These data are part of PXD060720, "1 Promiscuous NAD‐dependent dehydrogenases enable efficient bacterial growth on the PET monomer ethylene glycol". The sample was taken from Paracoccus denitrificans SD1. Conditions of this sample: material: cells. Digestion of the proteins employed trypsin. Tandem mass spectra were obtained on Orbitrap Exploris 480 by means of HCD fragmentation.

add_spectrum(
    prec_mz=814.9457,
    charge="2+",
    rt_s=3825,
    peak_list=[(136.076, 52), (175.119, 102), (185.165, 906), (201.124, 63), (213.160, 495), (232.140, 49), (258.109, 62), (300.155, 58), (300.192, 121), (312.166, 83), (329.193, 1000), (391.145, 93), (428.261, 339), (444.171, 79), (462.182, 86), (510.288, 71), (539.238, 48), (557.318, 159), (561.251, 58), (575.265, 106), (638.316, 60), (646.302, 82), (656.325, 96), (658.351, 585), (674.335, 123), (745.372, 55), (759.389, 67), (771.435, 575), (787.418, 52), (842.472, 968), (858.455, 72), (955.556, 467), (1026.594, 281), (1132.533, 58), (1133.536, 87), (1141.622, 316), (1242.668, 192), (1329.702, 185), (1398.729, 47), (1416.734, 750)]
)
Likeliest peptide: VISSTDALALTEVPGR
Certainty: 99%
Chemical formula: C70H121N19O25
Monoisotopic mass: 1627.8781 Da
Precursor mass error: -0.8 ppm
Intensity explained: 88%
Cleavages seen: 13 of 15
Matched peaks: 175.119: y1 | 185.165: a2 | 201.124: IS internal | 213.160: b2 | 232.140: y2 | 300.155: DAL internal | 300.192: b3 | 312.166: y3-NH3 | 329.193: y3 | 391.145: SSTD internal | 428.261: y4 | 656.325: b7-H2O | 658.351: y6 | 674.335: b7 | 771.435: y7 | 787.418: b8 | 842.472: y8 | 858.455: b9 | 955.556: y9 | 1026.594: y10 | 1141.622: y11 | 1242.668: y12 | 1329.702: y13 | 1398.729: y14-H2O | 1416.734: y14